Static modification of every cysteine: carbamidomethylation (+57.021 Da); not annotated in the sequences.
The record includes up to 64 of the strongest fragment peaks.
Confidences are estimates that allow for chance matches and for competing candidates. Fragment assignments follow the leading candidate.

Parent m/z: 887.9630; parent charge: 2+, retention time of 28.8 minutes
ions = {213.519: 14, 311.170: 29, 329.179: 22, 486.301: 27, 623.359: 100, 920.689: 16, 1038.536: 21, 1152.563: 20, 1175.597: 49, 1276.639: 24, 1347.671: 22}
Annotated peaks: 623.359 is y(5), 1175.597 is y(10), 311.170 is b(4)-H2O, 486.301 is y(4), 1276.639 is y(11), 329.179 is b(4), 1347.671 is y(12), 1038.536 is y(9), 1152.563 is b(12)
Putative peptide: AVSAVATHSNVDHPLTR
Est. probability: 90%
Molecular formula: C75H123N25O25 | Calculated mass: 1773.9122 Da | Error: -0.4 ppm | Share of listed intensity explained: 91% | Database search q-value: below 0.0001 | Measured neutral mass: 1773.911 Da | Residues the ladder does not order: A1-A4, S9-D12, P14-R17

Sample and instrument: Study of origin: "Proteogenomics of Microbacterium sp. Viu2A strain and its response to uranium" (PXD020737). Sample species: Microbacterium sp. Shotgun proteomics of the bacterium Microbacterium sp. Viu2A exposed to 10 µM uranyl nitrate versus an unexposed control. Cells were sampled 30 min, 4 h and 24 h after exposure, and proteins were identified against a database derived from the strain's complete genome. The sample: strain: Viu2A. Protein digestion was performed with trypsin. The instrument in this experiment was Q Exactive HF.